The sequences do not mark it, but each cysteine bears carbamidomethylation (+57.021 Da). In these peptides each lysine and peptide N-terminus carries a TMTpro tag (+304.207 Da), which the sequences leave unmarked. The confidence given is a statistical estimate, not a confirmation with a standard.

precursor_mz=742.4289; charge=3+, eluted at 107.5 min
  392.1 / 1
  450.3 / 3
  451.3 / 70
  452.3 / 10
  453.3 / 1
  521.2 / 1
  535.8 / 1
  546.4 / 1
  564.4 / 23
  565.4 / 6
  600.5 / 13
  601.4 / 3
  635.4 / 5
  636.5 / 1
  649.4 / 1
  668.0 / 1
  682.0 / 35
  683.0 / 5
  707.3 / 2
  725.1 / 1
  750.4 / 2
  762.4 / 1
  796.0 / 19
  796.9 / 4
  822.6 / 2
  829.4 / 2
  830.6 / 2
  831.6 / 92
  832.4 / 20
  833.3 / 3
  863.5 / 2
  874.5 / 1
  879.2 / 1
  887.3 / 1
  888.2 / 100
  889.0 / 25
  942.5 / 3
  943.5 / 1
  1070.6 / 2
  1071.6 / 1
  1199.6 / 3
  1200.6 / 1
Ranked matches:
#1 TYLFLQEYLDAIK: almost certain
Modifications: only the fixed ones | Formula: C94[13C]14H167N17[15N]4O28 | Theoretical neutral mass: 2224.2641 Da | Mass error: +0.4 ppm | Backbone bonds with an ion: 9 of 12 | Protein match: Serpin B3 (SERPINB3, P29508) | Organism: Homo sapiens | Measured neutral mass: 2224.265 Da | Stretches of unproven order: T1-F4
Peaks accounted for:
y1	451.3
y1 13C	452.3
y2	564.4
y2 13C	565.4
b7++	600.5
y3	635.4
y3 13C	636.5
b8++	682.0
y4	750.4
b10++	796.0
b4	829.4
b11++	831.6
y5	863.5
b12++	888.2
b5	942.5
b5 13C	943.5
b6	1070.6
b6 13C	1071.6
b7	1199.6
b7 13C	1200.6

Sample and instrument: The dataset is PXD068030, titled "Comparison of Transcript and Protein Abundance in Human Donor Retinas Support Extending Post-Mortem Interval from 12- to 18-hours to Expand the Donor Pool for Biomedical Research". Species of origin: Homo sapiens. The study tested whether extending the post-mortem interval from 12 to 18 hours changes transcript and protein abundance in human donor retinas. Paired eyes from 7 donors were used: the right eye retina was preserved at 12 hours and the left eye at 18 hours. Proteins were measured by TMTpro 16-plex quantitative proteomics, with all samples in one multiplex split into high-pH fractions. Experimental condition: material: retina (macular punch inferior to fovea); mixed in multiplex: post-mortem interval 12 h and 18 h, 7 donors; fraction: high pH fraction 34% acetonitrile. The proteins underwent trypsin digestion. Acquisition details: instrument Orbitrap Eclipse, fragmentation CID. The fragment scans are low resolution (about ±0.5 m/z).